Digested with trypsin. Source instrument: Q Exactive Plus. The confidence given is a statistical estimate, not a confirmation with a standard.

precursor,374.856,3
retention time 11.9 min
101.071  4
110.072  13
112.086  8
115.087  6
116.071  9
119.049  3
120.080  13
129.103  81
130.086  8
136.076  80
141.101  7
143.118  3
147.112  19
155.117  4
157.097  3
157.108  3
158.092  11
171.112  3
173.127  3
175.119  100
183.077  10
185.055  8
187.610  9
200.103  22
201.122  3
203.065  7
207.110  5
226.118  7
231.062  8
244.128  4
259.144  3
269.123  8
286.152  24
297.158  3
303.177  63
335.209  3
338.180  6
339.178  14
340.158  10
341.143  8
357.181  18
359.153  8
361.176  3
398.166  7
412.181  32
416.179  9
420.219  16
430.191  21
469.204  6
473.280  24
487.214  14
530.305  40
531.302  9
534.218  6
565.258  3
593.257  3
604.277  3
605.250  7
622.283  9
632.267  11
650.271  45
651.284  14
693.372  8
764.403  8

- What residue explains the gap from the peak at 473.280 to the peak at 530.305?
  Gap 57.025: glycine (G), residue mass 57.021.

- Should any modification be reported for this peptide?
  No.

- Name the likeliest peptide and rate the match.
  DDKAYGVAQR
Probability: 99%

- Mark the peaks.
  101.071: Imm-Q, 112.086: Imm-R-NH3, 129.103: internal-GV-CO, 136.076: Imm-Y, 143.118: internal-VA-CO, 157.097: internal-GV, 157.108: y_1-H2O, 158.092: y_1-NH3, 171.112: internal-VA, 175.119: y_1, 187.610: y_3++, 200.103: internal-AQ, 203.065: a_2, 231.062: b_2, 244.128: internal-DK, 286.152: y_2-NH3, 303.177: y_2, 341.143: b_3-H2O, 359.153: b_3, 412.181: b_4-H2O, 430.191: b_4, 473.280: y_4, 530.305: y_5, 565.258: a_5, 593.257: b_5, 622.283: a_6, 632.267: b_6-H2O, 650.271: b_6, 693.372: y_6, 764.403: y_7

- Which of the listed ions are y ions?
  y1, y2, y3, y4, y5, y6 and y7.

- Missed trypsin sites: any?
  The number of missed sites is 1: after K3.